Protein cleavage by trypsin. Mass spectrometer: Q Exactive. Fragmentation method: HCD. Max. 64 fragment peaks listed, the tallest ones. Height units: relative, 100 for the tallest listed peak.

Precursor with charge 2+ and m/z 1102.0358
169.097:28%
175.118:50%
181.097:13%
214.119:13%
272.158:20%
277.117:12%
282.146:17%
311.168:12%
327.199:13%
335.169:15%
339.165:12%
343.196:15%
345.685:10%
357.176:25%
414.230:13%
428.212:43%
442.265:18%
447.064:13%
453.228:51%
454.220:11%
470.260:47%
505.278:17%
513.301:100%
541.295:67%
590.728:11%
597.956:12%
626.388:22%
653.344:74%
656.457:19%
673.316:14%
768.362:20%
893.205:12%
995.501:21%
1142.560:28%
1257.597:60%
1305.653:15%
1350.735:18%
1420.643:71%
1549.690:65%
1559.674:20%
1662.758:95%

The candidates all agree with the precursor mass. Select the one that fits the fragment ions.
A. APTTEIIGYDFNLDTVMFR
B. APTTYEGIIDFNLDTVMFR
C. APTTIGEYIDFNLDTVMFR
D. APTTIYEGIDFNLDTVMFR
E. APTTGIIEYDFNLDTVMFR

E
Totals of matched b and y ions: 9 for A, 8 for B, 10 for C, 8 for D and 13 for E.

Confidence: 0.99
Peak annotations: 175.118 y1, 453.228 y3, 653.344 y5, 768.362 y6, 995.501 y8, 1142.560 y9, 1257.597 y10, 1420.643 y11, 1549.690 y12, 1662.758 y13, 169.097 b2, 428.212 b5, 541.295 b6, 513.301 a6, 272.158 TGI internal, 357.176 PTTG internal, 470.260 PTTGI internal